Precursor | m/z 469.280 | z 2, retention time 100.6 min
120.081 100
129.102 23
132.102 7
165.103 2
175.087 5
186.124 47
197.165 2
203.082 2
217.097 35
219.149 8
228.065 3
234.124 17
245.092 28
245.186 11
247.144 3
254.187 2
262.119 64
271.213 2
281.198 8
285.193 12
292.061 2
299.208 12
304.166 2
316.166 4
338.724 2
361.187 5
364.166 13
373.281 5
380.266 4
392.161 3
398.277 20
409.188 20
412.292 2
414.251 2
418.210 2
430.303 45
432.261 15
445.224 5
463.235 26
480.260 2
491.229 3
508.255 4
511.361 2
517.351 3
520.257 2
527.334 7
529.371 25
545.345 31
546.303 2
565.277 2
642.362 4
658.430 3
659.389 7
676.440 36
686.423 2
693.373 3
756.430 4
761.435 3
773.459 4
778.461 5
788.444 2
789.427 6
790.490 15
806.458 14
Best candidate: FNFVGKIL
Posterior probability: 0.50
Close rivals: FNFVGKLL [0.50]
Mass alone cannot separate the I and L versions.
Identified fragments for the leading candidate:
  132.102 y(1)
  245.186 y(2)
  373.281 y(3)
  430.303 y(4)
  529.371 y(5)
  676.440 y(6)
  338.724 y(6)++
  790.490 y(7)
  262.119 b(2)
  409.188 b(3)
  508.255 b(4)
  565.277 b(5)
  693.373 b(6)
  806.458 b(7)
  412.292 y(4)-H2O
  773.459 y(7)-NH3
  245.092 b(2)-NH3
  392.161 b(3)-NH3
  491.229 b(4)-NH3
  788.444 b(7)-H2O
  789.427 b(7)-NH3
  234.124 a(2)
  480.260 a(4)
  778.461 a(7)
  186.124 internal-GK
  219.149 internal-FV-CO
  247.144 internal-FV
  285.193 internal-VGK
  299.208 internal-GKI
  304.166 internal-FVG
  361.187 internal-NFV
  398.277 internal-VGKI
  418.210 internal-NFVG
  432.261 internal-FVGK
  120.081 F immonium

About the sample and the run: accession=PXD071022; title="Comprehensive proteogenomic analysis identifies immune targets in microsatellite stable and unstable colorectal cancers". The analysed material came from Homo sapiens. Conditions of this sample: material: primary tumor tissue (colon); clinical group: gastrointestinal stromal tumor; extract: HLA class I peptides (W6/32 immunoprecipitation). Undigested sample; no protease applied. MS used: Orbitrap Ascend.